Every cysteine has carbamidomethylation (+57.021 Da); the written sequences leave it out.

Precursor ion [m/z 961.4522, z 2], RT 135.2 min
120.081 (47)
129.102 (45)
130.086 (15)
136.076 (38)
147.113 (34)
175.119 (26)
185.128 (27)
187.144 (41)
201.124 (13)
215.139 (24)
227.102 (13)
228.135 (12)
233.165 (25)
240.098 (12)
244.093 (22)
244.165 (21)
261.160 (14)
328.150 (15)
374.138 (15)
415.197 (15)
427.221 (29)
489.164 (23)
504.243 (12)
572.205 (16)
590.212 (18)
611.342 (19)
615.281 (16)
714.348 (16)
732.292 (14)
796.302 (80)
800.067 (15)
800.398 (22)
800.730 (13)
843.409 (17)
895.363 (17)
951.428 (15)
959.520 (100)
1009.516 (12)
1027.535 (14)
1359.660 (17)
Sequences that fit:
- LAVPTEVSTEVPEM[Oxidation]DTST [toss-up, 60%]
Precursor neutral mass: 1920.890 Da
Peaks accounted for: 796.30 (y7), 185.13 (b2), 611.34 (b6), 895.36 (y8), 1027.54 (b10), 1009.52 (b10-H2O)

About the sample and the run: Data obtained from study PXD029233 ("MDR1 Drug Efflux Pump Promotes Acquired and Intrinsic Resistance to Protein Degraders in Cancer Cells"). The sample originates from Homo sapiens. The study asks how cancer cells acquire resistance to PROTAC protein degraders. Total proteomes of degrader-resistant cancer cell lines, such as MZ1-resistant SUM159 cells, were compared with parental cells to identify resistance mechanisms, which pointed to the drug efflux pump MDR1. Proteolysis: trypsin. Tandem mass spectra were obtained by HCD.